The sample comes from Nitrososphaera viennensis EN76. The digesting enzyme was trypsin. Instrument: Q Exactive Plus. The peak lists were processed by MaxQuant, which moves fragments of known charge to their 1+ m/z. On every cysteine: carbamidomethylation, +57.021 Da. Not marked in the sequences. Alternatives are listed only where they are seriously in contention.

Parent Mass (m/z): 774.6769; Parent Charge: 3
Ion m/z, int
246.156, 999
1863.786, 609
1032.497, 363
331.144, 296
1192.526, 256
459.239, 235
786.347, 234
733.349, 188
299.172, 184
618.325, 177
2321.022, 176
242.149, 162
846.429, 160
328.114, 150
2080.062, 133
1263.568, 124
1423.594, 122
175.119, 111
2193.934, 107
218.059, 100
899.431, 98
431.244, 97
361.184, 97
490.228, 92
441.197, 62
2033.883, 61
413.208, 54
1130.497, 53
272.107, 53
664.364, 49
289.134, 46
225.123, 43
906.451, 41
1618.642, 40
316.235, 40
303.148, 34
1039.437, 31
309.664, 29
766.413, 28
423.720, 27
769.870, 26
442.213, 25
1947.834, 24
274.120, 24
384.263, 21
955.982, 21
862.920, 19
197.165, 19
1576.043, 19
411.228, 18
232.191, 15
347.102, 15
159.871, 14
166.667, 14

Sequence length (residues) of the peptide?
Number of residues: 20.

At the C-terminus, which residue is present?
R, arginine.

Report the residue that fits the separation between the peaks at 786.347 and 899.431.
Delta = 113.084; match: leucine or isoleucine (L/I) (residue mass 113.084).

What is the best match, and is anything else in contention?
KCGLPDDLCACGELDKEDAR
Confidence: firm

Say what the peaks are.
y2 (246.156) | y16 (1863.786) | y9 (1032.497) | int. CGL (331.144) | y10 (1192.526) | b4 (459.239) | b7 (786.347) | y6 (733.349) | y5 (618.325) | y7 (846.429) | int. PDD (328.114) | y11 (1263.568) | y12 (1423.594) | y1 (175.119) | y19 (2193.934) | int. CG (218.059) | b8 (899.431) | a4 (431.244) | y3 (361.184) | y4 (490.228) | int. LPDD (441.197) | y18 (2033.883) | b10 (1130.497) | b2-NH3 (272.107) | b2 (289.134) | y5++ (309.664) | y7++ (423.720) | b4-NH3 (442.213) | int. CGE (347.102)

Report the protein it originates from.
Protein translation factor SUI1 homolog (NVIE_001560, A0A060HL74), residues 7 to 26.

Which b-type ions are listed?
b2, b4, b7, b8 and b10.

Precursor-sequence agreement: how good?
+0.1 ppm, based on a calculated m/z of 774.6768.

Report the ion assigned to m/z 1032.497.
The signal at m/z 1032.497 corresponds to y9, namely the last 9 residues (GELDKEDAR), charge 1+.